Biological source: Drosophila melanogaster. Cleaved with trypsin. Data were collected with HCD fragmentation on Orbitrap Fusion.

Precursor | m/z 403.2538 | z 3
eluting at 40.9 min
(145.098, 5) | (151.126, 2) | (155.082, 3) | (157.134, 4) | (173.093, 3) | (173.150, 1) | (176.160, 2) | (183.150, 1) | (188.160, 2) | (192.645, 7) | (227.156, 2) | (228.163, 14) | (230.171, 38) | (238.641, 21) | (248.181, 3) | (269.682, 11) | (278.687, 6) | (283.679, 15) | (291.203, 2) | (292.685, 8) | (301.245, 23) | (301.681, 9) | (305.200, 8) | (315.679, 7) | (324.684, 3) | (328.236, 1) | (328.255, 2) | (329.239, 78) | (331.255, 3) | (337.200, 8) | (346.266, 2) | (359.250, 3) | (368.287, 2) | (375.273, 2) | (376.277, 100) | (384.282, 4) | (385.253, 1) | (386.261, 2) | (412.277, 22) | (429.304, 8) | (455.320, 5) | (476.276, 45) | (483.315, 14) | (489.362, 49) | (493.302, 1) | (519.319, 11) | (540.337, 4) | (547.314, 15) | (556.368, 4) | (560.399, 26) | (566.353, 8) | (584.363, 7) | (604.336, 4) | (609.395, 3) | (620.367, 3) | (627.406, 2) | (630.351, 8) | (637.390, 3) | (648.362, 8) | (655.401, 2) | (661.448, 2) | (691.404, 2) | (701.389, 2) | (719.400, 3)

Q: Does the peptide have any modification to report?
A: Yes, the peptide carries a TMT 6/10/11-plex tag on the N-terminus, oxidation on M2 and a TMT 6/10/11-plex tag on K7.

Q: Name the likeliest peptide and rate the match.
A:
  [TMT6plex]-VM[Oxidation]ATALK[TMT6plex] 0.99

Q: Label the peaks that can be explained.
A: 376.277 = y1, 329.239 = b1, 489.362 = y2, 476.276 = b2, 230.171 = cleaved tag, 560.399 = y3, 301.245 = a1, 412.277 = b2-CH4SO, 547.314 = b3, 483.315 = b3-CH4SO, 519.319 = a3, 648.362 = b4, 630.351 = b4-H2O, 584.363 = b4-CH4SO, 145.098 = internal AT-CO, 155.082 = internal AT-H2O, 359.250 = y1-NH3, 173.093 = internal AT, 719.400 = b5, 620.367 = a4, 655.401 = b5-CH4SO, 661.448 = y4, 691.404 = a5, 701.389 = b5-H2O

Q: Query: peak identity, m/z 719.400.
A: The peak at m/z 719.400 is assigned to b5, which represents the first 5 residues (VMATA), charge 1+.

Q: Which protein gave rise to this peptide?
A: ATP synthase subunit O, mitochondrial (ATPsynO, Q24439), residues 83 to 89.

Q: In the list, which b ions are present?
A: b1, b2, b3, b4 and b5.

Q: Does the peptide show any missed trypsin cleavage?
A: None present.